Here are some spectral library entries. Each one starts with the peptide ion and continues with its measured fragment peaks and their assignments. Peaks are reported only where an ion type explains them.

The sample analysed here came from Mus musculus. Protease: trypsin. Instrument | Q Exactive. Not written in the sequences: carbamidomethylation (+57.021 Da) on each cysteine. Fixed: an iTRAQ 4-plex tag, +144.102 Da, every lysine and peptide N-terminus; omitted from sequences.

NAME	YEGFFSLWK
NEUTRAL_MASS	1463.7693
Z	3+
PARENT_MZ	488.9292
m/z;Abundance;label
120.081;80;immonium F
136.076;2;immonium Y
145.108;11;intact tag
159.092;29;immonium W
173.129;12;int SL-CO
201.124;1;int SL
207.113;1;int FS-CO
217.097;4;int FS-H2O
230.638;16;y2-NH3^2+
235.108;2;int FS
239.151;2;y2^2+
274.189;1;y1-NH3
280.178;4;a1
291.215;73;y1
308.173;14;b1
409.220;3;a2
437.216;11;b2
460.268;13;y2-NH3
477.294;100;y2
494.237;50;b3
590.379;13;y3
613.311;56;a4
623.295;2;b4-H2O
641.306;58;b4
659.401;1;y4-H2O
677.411;11;y4
760.379;8;a5
788.374;12;b5
847.411;2;a6
857.396;20;b6-H2O
875.407;5;b6
END
Probability: 0.99

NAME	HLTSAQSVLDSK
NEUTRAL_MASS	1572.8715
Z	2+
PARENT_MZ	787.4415
m/z;Abundance;label
101.071;2;immonium Q
110.071;6;immonium H
145.108;23;intact tag
159.076;2;int SA
198.087;1;int QS-H2O
215.138;1;int LT
216.098;2;int QS
254.173;5;a1
269.124;3;int SAQ-H2O
282.168;19;b1
287.135;3;int SAQ
291.215;21;y1
360.237;4;y2-H2O
367.257;2;a2
377.244;3;b2-H2O
378.247;100;y2
395.252;10;b2
475.264;3;y3-H2O
478.290;6;b3-H2O
493.274;19;y3
496.300;3;b3
565.321;6;b4-H2O
583.333;3;b4
588.347;2;y4-H2O
606.358;19;y4
636.359;6;b5-H2O
654.371;5;b5
705.426;7;y5
774.448;2;y6-H2O
782.428;7;b6
792.458;13;y6
851.449;5;b7-H2O
869.461;2;b7
902.505;2;y7-H2O
903.495;6;y7-NH3
920.515;4;y7
950.518;3;b8-H2O
991.555;6;y8
1078.585;6;y9
1161.619;2;y10-H2O
1179.633;11;y10
1196.639;3;b10
1292.722;6;y11
END
Probability: 0.99

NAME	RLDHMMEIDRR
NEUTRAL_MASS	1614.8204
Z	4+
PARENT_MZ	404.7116
m/z;Abundance;label
102.055;9;immonium E
104.053;15;immonium M
110.071;82;immonium H
112.087;11;immonium R-NH3
145.108;48;intact tag
151.109;11;b1^2+
157.108;5;y1-H2O
158.092;21;y1-NH3
166.114;26;y2^2+
175.119;100;y1
265.164;51;b3^2+
280.167;6;y4^2+
314.193;11;y2-NH3
324.689;5;b4-H2O^2+
325.180;6;b4-NH3^2+
331.219;6;y2
333.694;19;b4^2+
385.218;9;int IDR
410.210;8;y6^2+
475.730;6;y7^2+
512.295;13;b3-NH3
529.322;31;b3
542.305;6;y4-NH3
666.381;15;b4
671.347;6;y5-NH3
802.388;5;y6-NH3
END
Probability: 0.99

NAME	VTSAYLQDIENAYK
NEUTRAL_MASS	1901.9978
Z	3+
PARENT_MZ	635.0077
m/z;Abundance;label
101.071;7;immonium Q
102.055;3;immonium E
136.076;25;immonium Y
145.109;10;intact tag
158.092;3;int NA-CO
186.088;4;int NA
201.123;14;int DI-CO
207.113;2;int AY-CO
216.098;3;int QD-CO
216.181;3;a1
229.118;5;int DI
235.107;2;int AY
242.150;7;int LQ
243.134;3;int IE
244.093;26;int QD
244.178;8;b1
249.159;2;int YL-CO
277.154;2;int YL
291.215;61;y1
297.119;3;int ENA-H2O
315.130;4;int ENA
345.225;5;b2
357.177;22;int LQD
404.261;2;a3
414.247;9;b3-H2O
423.187;2;int TSAY
432.257;16;b3
454.278;62;y2
475.300;8;a4
485.284;49;b4-H2O
503.295;86;b4
520.240;2;int YLQD
525.315;25;y3
622.332;8;y4-NH3
638.363;21;a5
639.359;33;y4
648.347;3;b5-H2O
666.358;100;b5
750.391;12;y5-H2O
751.378;9;y5-NH3
768.401;31;y5
779.443;23;b6
864.460;3;y6-NH3
881.485;8;y6
907.503;6;b7
978.502;2;y7-H2O
979.487;4;y7-NH3
996.512;12;y7
1005.500;3;b8-NH3
1022.528;27;b8
1107.540;2;y8-NH3
1124.572;2;y8
END
Probability: 0.99

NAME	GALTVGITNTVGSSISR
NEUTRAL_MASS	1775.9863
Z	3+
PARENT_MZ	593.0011
m/z;Abundance;label
145.108;94;intact tag
158.092;13;y1-NH3
175.119;58;y1
245.124;13;y2-NH3
273.169;11;b2
386.252;26;b3
469.289;44;b4-H2O
487.300;28;b4
568.360;14;b5-H2O
586.370;27;b5
606.321;100;y6
643.390;95;b6
705.391;39;y7
756.473;16;b7
806.435;21;y8
920.479;16;y9
1021.523;12;y10
END
Probability: 0.99

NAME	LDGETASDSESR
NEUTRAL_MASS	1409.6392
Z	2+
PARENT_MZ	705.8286
m/z;Abundance;label
102.055;3;immonium E
112.087;5;immonium R-NH3
145.109;59;intact tag
157.108;3;y1-H2O
158.092;15;y1-NH3
159.076;4;int AS
175.119;43;y1
187.071;3;int GE
199.071;3;int SE-H2O
217.081;4;int SE
230.198;15;a1
244.140;3;y2-H2O
245.124;24;y2-NH3
258.193;19;b1
262.151;85;y2
272.088;3;int SDS-H2O
290.098;4;int SDS
373.220;43;b2
391.193;7;y3
402.245;3;a3
403.145;3;int DGET
430.241;8;b3
460.215;7;y4-H2O
461.198;3;y4-NH3
478.225;100;y4
531.290;16;a4
559.284;38;b4
576.227;3;y5-NH3
593.253;8;y5
632.338;4;a5
642.324;22;b5-H2O
660.332;16;b5
663.258;4;y6-NH3
680.286;13;y6
696.823;5;precursor-H2O^2+
713.359;7;b6-H2O
731.372;11;b6
734.300;3;y7-NH3
751.323;21;y7
800.392;4;b7-H2O
818.399;5;b7
834.361;4;y8-H2O
852.369;36;y8
915.417;5;b8-H2O
933.430;14;b8
963.406;3;y9-H2O
981.412;9;y9
1020.426;10;y10-H2O
1038.433;73;y10
1135.445;7;y11-H2O
1136.449;8;y11-H2O isotope
1153.459;51;y11
END
Probability: 0.99